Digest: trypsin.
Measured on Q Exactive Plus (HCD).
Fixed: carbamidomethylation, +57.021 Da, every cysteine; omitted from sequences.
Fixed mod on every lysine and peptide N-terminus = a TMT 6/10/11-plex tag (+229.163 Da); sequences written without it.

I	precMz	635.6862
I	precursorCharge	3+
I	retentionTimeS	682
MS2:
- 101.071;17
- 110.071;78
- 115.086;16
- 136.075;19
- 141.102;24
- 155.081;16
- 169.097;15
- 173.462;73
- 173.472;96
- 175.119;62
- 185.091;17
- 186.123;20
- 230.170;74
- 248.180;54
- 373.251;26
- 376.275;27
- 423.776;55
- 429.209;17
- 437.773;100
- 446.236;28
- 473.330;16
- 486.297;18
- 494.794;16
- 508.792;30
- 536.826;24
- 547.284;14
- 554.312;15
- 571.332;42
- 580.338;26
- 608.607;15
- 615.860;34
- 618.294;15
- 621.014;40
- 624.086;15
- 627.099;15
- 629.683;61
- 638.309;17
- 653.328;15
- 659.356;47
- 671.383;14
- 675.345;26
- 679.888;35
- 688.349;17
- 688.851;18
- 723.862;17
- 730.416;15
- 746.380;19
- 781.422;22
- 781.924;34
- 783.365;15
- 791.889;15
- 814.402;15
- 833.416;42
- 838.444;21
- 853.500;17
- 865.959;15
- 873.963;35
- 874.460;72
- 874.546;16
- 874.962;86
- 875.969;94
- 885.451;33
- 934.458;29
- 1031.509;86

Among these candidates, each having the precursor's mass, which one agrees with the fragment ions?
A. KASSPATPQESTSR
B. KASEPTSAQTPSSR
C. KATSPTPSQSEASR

B fits best. Matched b and y ions by option: 3 for A, 18 for B and 3 for C.

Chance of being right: 99%
Interpreted peaks:
ion	m/z
Q immonium	101.071
y1	175.119
cleaved tag	230.170
b3++	373.251
y4-NH3	429.209
b4++	437.773
y4	446.236
b5++	486.297
b6++	536.826
y5	547.284
b7-H2O++	571.332
b7++	580.338
b8++	615.860
precursor-H2O+++	629.683
b9-NH3++	671.383
y6	675.345
b9++	679.888
b10++	730.416
y7	746.380
y8	833.416
b13++	865.959
b4	874.546
y9	934.458
y10	1031.509